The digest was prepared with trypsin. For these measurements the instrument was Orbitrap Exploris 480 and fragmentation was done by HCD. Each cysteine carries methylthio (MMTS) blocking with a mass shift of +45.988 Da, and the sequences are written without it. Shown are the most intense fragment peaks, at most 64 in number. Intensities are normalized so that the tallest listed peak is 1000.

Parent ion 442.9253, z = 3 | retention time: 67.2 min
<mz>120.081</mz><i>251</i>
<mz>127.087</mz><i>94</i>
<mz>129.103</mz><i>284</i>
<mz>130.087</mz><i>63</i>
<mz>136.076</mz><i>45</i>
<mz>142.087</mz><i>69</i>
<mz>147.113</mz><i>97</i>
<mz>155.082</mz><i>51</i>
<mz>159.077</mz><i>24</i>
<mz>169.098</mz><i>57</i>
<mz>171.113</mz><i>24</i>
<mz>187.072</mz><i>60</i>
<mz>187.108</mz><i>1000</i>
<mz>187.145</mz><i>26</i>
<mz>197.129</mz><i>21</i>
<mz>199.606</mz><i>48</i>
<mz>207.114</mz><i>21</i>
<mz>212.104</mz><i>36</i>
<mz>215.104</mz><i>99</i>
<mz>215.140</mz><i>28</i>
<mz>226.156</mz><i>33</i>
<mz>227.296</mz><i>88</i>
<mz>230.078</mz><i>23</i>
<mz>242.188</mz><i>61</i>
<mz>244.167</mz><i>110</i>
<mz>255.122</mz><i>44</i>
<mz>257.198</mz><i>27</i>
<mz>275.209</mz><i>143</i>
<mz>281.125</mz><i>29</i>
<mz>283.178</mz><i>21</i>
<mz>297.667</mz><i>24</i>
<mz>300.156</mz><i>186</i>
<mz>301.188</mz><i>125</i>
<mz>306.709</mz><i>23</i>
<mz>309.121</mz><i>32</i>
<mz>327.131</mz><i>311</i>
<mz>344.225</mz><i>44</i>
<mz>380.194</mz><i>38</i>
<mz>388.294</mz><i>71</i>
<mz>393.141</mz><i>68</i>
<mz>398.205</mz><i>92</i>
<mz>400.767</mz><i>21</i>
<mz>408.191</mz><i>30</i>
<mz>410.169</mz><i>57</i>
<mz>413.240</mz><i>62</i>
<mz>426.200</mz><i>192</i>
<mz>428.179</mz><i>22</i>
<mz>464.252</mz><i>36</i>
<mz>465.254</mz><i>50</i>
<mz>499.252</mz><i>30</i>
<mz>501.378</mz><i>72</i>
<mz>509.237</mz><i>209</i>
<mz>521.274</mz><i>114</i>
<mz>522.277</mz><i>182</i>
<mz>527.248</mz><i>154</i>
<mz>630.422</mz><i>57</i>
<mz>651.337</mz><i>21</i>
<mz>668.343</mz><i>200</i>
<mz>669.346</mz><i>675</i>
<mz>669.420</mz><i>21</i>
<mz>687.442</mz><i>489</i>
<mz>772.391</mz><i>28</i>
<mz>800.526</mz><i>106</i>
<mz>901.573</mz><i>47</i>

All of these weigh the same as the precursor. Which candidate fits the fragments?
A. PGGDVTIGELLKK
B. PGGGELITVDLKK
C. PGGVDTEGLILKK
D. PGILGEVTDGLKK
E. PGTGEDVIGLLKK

A
Match counts for b and y ions: 15 for A, 5 for B, 11 for C, 4 for D and 5 for E.

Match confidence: 99%
Interpreted peaks:
| m/z | ion |
|---|---|
| 687.442 | y6 |
| 327.131 | b4 |
| 129.103 | y1-H2O |
| 509.237 | b6-H2O |
| 426.200 | b5 |
| 300.156 | int(IGE) |
| 527.248 | b6 |
| 275.209 | y2 |
| 800.526 | y7 |
| 147.113 | y1 |
| 127.087 | a2 |
| 398.205 | a5 |
| 501.378 | y4 |
| 388.294 | y3 |
| 130.087 | y1-NH3 |
| 413.240 | int(IGEL) |
| 630.422 | y5 |
| 155.082 | b2 |
| 901.573 | y8 |
| 344.225 | y6(2+) |
| 212.104 | b3 |
| 309.121 | b4-H2O |
| 499.252 | a6 |
| 408.191 | b5-H2O |
| 257.198 | y2-H2O |
| 230.078 | int(GGD) |
| 306.709 | y5-H2O(2+) |
| 400.767 | y7(2+) |